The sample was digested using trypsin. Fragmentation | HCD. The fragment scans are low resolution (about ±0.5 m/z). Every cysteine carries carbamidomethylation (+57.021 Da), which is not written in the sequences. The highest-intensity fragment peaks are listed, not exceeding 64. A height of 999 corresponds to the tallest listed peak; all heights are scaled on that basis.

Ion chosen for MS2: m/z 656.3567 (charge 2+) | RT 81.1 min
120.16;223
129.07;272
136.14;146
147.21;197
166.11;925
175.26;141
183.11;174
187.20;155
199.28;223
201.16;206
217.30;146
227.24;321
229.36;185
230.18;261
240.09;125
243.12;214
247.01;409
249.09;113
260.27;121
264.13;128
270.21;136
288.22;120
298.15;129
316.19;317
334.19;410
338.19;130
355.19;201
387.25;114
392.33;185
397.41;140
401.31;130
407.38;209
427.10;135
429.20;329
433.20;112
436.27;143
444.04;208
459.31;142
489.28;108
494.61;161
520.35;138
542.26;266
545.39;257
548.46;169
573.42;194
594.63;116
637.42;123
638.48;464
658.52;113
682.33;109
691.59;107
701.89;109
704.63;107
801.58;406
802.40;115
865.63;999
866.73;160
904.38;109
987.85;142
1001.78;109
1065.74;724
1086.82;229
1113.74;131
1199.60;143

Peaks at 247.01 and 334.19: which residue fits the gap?
Gap 87.18: serine (S), residue mass 87.03.

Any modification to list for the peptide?
Yes, as follows: oxidation on M2 and oxidation on M7.

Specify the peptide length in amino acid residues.
11 residues in total.

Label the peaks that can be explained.
865.63 = y7, 1065.74 = y9, 334.19 = b3, 247.01 = b2, 316.19 = b3-18, 120.16 = immonium F, 407.38 = y3, 147.21 = y1, 866.73 = y7 M+1, 520.35 = y4

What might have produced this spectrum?
  VM(+15.99)SIPTM(+15.99)ILFK, probability 98%

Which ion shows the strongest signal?
The peak at m/z 865.63 belongs to y7, i.e. the last 7 residues (PTMILFK), charge 1+.